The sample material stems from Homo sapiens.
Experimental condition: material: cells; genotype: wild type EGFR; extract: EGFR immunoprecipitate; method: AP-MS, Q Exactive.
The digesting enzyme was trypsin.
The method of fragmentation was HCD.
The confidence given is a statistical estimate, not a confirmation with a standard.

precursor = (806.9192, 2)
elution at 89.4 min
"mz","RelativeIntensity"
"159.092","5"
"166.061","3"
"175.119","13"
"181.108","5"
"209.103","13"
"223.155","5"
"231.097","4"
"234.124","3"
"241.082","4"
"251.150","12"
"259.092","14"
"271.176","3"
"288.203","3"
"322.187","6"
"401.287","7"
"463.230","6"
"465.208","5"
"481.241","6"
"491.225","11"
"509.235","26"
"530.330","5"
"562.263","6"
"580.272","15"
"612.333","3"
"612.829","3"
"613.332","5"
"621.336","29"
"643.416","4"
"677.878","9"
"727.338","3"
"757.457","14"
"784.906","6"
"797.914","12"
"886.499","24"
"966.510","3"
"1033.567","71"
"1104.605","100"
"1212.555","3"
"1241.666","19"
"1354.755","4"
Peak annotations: 175.119 = y1 +R, 288.203 = y2 +I, 401.287 = y3 +I, 530.330 = y4 +E, 643.416 = y5 +L, 757.457 = y6 +N, 886.499 = y7 +E, 1033.567 = y8 +F, 1104.605 = y9 +A, 1241.666 = y10 +H, 621.336 = y10^2, 1354.755 = y11 +L, 677.878 = y11^2, 259.092 = b2 +[Acetyl]-TD, 509.235 = b4 +LH, 580.272 = b5 +A, 727.338 = b6 +F, 1212.555 = b10, 271.176 = y2-17, 612.333 = y10-18^2, 241.082 = b2-18, 491.225 = b4-18, 562.263 = b5-18, 231.097 = a2, 481.241 = a4, 797.914 = parent-18^2, 181.108 = internal-HA-28, 209.103 = internal-HA, 223.155 = internal-LH-28, 251.150 = internal-LH, 322.187 = internal-LHA
ID: [Acetyl]-TDLHAFENLEIIR, high, 99%
Mods: acetylation on the N-terminus
Elemental formula: C72H113N19O23
Precursor mass error: -1.1 ppm
Intensity explained: 92%
Bonds covered: 11 of 12
Protein's organism: Homo sapiens
Order not shown by the fragments: T1-D2